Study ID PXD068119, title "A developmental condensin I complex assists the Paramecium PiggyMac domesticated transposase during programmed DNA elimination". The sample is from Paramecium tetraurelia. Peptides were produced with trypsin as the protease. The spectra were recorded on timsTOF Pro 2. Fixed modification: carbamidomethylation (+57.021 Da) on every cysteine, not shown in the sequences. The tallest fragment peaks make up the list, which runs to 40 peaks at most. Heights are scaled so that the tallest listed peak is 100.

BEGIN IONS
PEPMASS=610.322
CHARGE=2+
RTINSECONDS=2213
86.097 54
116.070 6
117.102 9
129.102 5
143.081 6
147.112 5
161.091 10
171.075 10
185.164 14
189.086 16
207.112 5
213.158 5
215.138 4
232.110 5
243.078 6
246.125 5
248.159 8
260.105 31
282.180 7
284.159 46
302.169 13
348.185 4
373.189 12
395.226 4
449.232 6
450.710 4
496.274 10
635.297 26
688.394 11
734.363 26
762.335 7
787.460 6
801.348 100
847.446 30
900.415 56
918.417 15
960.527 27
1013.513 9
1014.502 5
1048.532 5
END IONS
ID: VCIIVGETGSGK - secure, 99%
PTMs: only the fixed ones
Explained intensity: 36%
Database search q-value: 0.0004
Observed mass: 1218.629 Da
Order not shown by the fragments: V1-C2, G6-E7, G9-G11
Interpreted peaks: 147.11 = y(1); 348.19 = y(4); 449.23 = y(5); 635.30 = y(7); 734.36 = y(8); 847.45 = y(9); 960.53 = y(10); 260.11 = b(2); 373.19 = b(3); 129.10 = y(1)-H2O; 232.11 = a(2); 86.10 = imm L/I